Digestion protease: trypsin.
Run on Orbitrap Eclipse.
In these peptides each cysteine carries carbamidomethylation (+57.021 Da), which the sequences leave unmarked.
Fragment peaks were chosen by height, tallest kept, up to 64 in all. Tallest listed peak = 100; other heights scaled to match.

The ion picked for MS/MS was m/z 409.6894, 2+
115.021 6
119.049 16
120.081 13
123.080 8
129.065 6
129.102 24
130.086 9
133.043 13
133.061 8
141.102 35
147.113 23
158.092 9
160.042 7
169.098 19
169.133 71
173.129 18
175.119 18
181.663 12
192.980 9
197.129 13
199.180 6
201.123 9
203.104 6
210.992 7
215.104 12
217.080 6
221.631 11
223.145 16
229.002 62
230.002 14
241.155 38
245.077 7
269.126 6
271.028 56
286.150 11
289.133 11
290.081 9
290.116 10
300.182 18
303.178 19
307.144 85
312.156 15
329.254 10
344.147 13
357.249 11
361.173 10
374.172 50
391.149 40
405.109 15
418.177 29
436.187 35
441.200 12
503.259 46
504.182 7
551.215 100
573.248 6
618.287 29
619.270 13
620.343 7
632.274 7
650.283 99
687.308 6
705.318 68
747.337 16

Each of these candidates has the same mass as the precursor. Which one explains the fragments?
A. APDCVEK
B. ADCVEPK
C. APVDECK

Choice C, APVDECK. The matched b and y ions number 5 for A, 3 for B and 8 for C.

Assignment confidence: 0.99
Marked peaks: 147.113 [y1] | 307.144 [y2] | 436.187 [y3] | 551.215 [y4] | 650.283 [y5] | 747.337 [y6] | 374.172 [y6++] | 169.098 [b2] | 129.102 [y1-H2O] | 130.086 [y1-NH3] | 289.133 [y2-H2O] | 290.116 [y2-NH3] | 418.177 [y3-H2O] | 632.274 [y5-H2O] | 141.102 [a2] | 312.156 [int PVD] | 344.147 [int VDE] | 405.109 [int DEC] | 441.200 [int PVDE] | 133.043 [immonium C(cam)]